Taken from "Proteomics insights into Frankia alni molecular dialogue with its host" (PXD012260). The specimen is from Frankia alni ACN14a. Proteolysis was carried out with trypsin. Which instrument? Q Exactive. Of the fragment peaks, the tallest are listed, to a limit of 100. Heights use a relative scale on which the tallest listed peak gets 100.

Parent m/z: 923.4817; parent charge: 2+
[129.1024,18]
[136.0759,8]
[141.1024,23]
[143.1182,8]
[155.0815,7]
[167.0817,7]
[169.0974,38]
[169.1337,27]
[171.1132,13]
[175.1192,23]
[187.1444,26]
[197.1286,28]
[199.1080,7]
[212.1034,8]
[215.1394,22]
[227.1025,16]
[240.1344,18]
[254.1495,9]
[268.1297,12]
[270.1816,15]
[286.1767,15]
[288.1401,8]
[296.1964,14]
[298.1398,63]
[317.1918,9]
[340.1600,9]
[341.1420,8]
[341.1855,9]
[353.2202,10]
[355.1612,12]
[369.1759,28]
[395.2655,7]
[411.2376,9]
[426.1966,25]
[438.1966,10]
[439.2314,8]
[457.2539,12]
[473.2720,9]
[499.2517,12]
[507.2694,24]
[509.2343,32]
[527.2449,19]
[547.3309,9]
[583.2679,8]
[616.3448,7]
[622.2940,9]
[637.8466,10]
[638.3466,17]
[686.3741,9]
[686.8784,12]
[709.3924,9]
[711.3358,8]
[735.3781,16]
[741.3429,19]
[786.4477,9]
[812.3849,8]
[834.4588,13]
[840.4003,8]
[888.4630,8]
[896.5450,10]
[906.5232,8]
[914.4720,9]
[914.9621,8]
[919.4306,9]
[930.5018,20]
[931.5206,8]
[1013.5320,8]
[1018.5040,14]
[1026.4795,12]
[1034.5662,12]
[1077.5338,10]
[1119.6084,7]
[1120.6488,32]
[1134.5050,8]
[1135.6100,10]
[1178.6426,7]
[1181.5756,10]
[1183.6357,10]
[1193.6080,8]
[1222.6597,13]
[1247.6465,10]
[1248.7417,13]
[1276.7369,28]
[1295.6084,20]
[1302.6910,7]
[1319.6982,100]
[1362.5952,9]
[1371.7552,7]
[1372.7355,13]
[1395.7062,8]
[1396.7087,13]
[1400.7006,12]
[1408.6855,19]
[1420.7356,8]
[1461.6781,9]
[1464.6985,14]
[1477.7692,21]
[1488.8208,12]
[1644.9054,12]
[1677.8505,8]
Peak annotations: 1319.6982 y12 | 298.1398 PAE internal | 169.0974 b2 | 509.2343 b6-H2O | 369.1759 b4 | 426.1966 b5 | 507.2694 y4 | 175.1192 y1 | 141.1024 a2 | 1477.7692 y14 | 930.5018 y8-NH3 | 527.2449 b6 | 240.1344 b3 | 735.3781 y6 | 1222.6597 y11 | 834.4588 y7 | 355.1612 PAEG internal | 499.2517 a6 | 1034.5662 y9 | 1135.6100 y10 | 914.4720 precursor-H2O(2+) | 341.1855 a4 | 622.2940 y5 | 914.9621 precursor-NH3(2+) | 1677.8505 y16 | 812.3849 b9 | 711.3358 b8 | 1420.7356 y13
Proposed peptide: APAEGTPSTSLVLDQFGR
Assignment confidence: fairly high
Close rivals: none in contention
Modifications: none
Formula: C80H128N22O28
Calculated mass: 1844.9268 Da
Error: +11.9 ppm
Protein match: ATP-dependent protease, Hsp 100, part of multi-chaperone system with DnaK, DnaJ, and GrpE (clpB, Q0RB85)
Protein's organism: Frankia alni
Observed mass: 1844.949 Da
Cleavage: one end was not made by the enzyme